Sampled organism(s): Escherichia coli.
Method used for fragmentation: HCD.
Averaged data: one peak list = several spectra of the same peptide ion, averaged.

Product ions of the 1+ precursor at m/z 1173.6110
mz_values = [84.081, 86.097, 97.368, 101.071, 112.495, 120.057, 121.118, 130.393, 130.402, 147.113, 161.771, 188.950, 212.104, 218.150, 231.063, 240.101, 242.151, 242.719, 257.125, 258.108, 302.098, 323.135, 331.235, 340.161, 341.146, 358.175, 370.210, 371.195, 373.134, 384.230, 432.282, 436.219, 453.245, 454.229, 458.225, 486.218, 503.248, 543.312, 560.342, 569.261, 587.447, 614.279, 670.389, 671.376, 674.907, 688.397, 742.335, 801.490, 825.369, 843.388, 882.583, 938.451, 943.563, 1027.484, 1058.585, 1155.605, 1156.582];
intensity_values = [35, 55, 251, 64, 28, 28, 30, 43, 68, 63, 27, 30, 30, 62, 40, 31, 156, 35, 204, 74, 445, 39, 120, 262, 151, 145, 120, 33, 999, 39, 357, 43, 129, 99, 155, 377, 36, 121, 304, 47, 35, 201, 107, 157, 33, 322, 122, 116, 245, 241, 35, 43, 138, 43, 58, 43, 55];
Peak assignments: 147.11 [y1 +K] | 218.15 [y2 +A] | 331.24 [y3 +L] | 432.28 [y4 +T] | 560.34 [y5 +Q] | 688.40 [y6 +Q] | 801.49 [y7 +I] | 943.56 [y9 +AA] | 1058.59 [y10 +D] | 231.06 [b2 +DD] | 302.10 [b3 +A] | 373.13 [b4 +A] | 486.22 [b5 +I] | 614.28 [b6 +Q] | 742.34 [b7 +Q] | 843.39 [b8 +T] | 543.31 [y5-NH3] | 670.39 [y6-H2O] | 671.38 [y6-NH3] | 825.37 [b8-H2O] | 938.45 [b9-H2O] | 458.23 [a5] | 1155.61 [precursor-H2O] | 1156.58 [precursor-NH3] | 242.15 [internal IQ] | 257.13 [internal QQ] | 258.11 [internal DAA] | 340.16 [internal QQT-H2O] | 358.18 [internal QQT] | 370.21 [internal IQQ] | 371.20 [internal DAAI] | 384.23 [internal AAIQ] | 84.08 [Imm-K-NH3] | 86.10 [Imm-L/I] | 101.07 [Imm-Q]
Potential peptides:
1. DDAAIQQTLAK (0.99)
Chemical formula: C49H84N14O19
Bonds covered: 10 of 10